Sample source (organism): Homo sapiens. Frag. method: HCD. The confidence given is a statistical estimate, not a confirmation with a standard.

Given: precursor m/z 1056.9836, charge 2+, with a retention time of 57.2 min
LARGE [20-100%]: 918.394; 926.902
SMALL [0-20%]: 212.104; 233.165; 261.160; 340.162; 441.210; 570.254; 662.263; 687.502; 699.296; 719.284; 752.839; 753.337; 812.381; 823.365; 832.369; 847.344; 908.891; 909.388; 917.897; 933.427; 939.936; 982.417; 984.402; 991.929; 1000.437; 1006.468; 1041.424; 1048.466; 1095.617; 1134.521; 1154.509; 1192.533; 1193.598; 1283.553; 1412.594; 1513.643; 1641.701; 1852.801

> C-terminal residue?
That is aspartate (D).

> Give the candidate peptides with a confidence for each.
IFPNQTEELGHQGPSEGTGD
Posterior probability: 0.99

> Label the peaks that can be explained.
y7 662.263, y8 719.284, y9 847.344, y10 984.402, y11 1041.424, y12 1154.509, y13 1283.553, y14 1412.594, y15 1513.643, y16 1641.701, y18 1852.801, y18²⁺ 926.902, y19²⁺ 1000.437, b2 261.160, y18-H2O²⁺ 917.897, y18-NH3²⁺ 918.394, y19-NH3²⁺ 991.929, a2 233.165, parent-NH3²⁺ 1048.466, internal PN 212.104, internal PNQ 340.162, internal PNQT 441.210, internal PNQTE 570.254, internal PNQTEE 699.296